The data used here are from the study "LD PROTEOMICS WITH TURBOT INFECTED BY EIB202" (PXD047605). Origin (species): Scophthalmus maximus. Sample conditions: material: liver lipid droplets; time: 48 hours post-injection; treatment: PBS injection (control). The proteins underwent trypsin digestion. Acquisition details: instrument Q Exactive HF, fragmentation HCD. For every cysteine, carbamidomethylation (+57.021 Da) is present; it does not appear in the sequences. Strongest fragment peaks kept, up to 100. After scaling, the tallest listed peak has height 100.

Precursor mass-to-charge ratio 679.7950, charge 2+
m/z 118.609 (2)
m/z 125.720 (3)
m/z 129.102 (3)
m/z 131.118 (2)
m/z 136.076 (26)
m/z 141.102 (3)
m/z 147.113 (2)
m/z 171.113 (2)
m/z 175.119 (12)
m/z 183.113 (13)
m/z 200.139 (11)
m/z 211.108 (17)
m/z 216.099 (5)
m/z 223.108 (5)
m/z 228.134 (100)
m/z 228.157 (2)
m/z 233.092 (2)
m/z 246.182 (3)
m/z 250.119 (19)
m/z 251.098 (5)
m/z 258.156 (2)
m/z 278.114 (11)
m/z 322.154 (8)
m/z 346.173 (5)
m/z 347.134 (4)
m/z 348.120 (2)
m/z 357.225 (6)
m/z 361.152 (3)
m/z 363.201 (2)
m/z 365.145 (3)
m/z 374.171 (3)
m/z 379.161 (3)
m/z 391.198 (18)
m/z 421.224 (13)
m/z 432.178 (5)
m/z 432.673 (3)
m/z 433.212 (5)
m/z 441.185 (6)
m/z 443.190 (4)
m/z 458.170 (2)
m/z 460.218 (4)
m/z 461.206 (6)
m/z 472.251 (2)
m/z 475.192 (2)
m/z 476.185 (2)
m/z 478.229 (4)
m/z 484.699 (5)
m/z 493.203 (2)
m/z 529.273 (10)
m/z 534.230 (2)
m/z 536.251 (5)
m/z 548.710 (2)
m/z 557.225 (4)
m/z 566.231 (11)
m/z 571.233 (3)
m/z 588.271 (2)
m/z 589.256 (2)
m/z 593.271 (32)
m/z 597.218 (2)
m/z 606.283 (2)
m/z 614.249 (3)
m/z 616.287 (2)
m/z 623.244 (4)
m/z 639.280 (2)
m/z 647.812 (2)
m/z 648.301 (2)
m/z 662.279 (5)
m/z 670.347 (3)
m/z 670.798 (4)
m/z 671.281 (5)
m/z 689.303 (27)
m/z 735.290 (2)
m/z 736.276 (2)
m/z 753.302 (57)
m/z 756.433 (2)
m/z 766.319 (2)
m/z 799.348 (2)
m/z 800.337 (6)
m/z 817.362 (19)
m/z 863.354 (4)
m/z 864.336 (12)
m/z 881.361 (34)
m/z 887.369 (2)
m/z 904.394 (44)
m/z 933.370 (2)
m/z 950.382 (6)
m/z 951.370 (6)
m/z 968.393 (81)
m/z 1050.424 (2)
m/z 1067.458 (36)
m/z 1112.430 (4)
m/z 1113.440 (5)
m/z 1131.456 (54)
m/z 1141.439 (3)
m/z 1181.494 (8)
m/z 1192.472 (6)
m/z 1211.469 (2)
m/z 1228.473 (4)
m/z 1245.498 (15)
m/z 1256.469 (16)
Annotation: 136.076 imm(Y), 175.119 y1, 200.139 a2, 211.108 b2-NH3, 216.099 SQ internal, 228.134 b2, 250.119 NY-CO internal, 258.156 y2-CH4SO, 278.114 NY internal, 322.154 y2, 347.134 NYS-H2O internal, 357.225 y3-CH4SO, 361.152 YSQ-H2O internal, 363.201 a3, 365.145 NYS internal, 374.171 b3-NH3, 379.161 YSQ internal, 391.198 b3, 421.224 y3, 432.178 y7-H2O²⁺, 432.673 y7-NH3²⁺, 441.185 y7²⁺, 460.218 b4-H2O, 461.206 b4-NH3, 472.251 y4-CH4SO, 476.185 y8-NH3²⁺, 478.229 b4, 484.699 y8²⁺, 493.203 NYSQ internal, 529.273 y5-CH4SO, 534.230 y9-CH4SO²⁺, 536.251 y4, 557.225 y9-H2O²⁺, 566.231 y9²⁺, 589.256 b5-NH3, 593.271 y5, 606.283 b5, 614.249 y10-H2O²⁺, 671.281 prec-NH3²⁺, 689.303 y6-CH4SO, 735.290 y6-H2O, 736.276 y6-NH3, 753.302 y6, 766.319 b6, 817.362 y7-CH4SO, 863.354 y7-H2O, 864.336 y7-NH3, 881.361 y7, 904.394 y8-CH4SO, 950.382 y8-H2O, 951.370 y8-NH3, 968.393 y8, 1067.458 y9-CH4SO, 1113.440 y9-H2O, 1131.456 y9, 1181.494 y10-CH4SO, 1228.473 y10-NH3, 1245.498 y10
Shortlist:
1. INYSQCGDVM(ox)R 99%
Mods: oxidation on M10 | Chemical formula: C54H87N17O20S2 | Calculated mass: 1357.5755 Da | Precursor mass error: -0.0 ppm | Matched intensity: 85% | Bond coverage: 10 of 10 | Measured neutral mass: 1357.575 Da | Residues the ladder does not order: none